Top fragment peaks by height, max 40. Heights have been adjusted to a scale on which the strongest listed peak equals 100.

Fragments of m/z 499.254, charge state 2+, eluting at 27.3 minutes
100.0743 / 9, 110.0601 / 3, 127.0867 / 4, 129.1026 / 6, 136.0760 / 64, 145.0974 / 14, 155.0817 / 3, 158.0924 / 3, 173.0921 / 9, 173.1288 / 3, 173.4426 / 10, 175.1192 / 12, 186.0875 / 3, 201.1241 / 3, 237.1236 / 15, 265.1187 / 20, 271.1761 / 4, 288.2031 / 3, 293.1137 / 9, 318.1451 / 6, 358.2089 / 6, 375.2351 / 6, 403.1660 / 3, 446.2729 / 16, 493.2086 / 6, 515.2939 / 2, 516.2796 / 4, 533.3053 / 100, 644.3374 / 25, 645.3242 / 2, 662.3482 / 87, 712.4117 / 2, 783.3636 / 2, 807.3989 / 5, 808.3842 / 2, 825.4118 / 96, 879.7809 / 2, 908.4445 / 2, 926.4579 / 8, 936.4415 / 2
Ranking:
1. ATYESASLR (prob. 99%)
Modified residues: none | Formula: C42H68N12O16 | Backbone bonds with an ion: 8 of 8 | Organism: Homo sapiens | Neutral mass: 996.493 Da | Stretches of unproven order: none
Fragment ions:
m/z 175.12: y1+
m/z 288.20: y2+
m/z 375.24: y3+
m/z 446.27: y4+
m/z 533.31: y5+
m/z 662.35: y6+
m/z 825.41: y7+
m/z 926.46: y8+
m/z 173.09: b2+
m/z 158.09: y1-NH3+
m/z 271.18: y2-NH3+
m/z 358.21: y3-NH3+
m/z 515.29: y5-H2O+
m/z 516.28: y5-NH3+
m/z 644.34: y6-H2O+
m/z 645.32: y6-NH3+
m/z 807.40: y7-H2O+
m/z 808.38: y7-NH3+
m/z 908.44: y8-H2O+
m/z 155.08: b2-H2O+
m/z 318.15: b3-H2O+
m/z 145.10: a2+
m/z 173.13: internal SL-CO
m/z 201.12: internal SL
m/z 237.12: internal TY-CO
m/z 265.12: internal TY
m/z 293.11: internal YE
m/z 136.08: immonium Y

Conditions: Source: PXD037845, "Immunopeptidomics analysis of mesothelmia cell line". Biological source: Homo sapiens. Digestion enzyme: none used. Measurements were performed with Orbitrap Fusion as the instrument.